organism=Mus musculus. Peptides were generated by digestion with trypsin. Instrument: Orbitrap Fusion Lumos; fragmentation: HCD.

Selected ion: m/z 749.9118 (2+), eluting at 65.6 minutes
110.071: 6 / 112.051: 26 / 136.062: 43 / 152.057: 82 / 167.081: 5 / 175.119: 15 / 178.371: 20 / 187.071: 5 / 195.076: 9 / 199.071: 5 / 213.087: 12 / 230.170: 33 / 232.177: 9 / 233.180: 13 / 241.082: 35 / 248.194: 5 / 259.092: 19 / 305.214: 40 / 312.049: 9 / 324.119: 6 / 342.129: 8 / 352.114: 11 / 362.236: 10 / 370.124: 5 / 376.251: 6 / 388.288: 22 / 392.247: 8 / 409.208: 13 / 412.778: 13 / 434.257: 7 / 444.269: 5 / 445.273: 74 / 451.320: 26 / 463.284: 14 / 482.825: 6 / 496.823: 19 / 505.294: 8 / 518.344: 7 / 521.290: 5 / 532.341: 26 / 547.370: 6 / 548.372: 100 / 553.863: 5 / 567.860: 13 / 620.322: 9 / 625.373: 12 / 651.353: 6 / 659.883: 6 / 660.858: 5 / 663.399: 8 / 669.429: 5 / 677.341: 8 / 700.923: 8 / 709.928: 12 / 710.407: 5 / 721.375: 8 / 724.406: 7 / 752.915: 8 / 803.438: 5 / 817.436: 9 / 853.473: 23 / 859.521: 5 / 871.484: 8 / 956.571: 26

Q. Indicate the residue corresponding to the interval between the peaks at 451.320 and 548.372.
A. The residue matching the gap of 97.052 is proline (P), residue mass 97.053.

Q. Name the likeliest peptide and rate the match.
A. (tmtpro)-GT(ph)PPVDPK(tmtpro)
Estimated confidence: confident
Other contenders: none found

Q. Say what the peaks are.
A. 451.320: y1; 548.372: y2; 663.399: y3; 859.521: y5; 956.571: y6; 362.236: b1; 445.273: b2-H3PO4; 853.473: b6-H3PO4; 700.923: precursor-H3PO4++; 409.208: internal PPVD; 305.214: cleaved tag

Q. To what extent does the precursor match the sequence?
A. We calculate m/z 749.9117, so the error is +0.1 ppm.

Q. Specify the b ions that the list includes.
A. b1.

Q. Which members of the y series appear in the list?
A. y1, y2, y3, y5 and y6.

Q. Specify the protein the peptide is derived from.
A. Protein PRRC2A (Prrc2a, Q7TSC1), residues 781 to 788.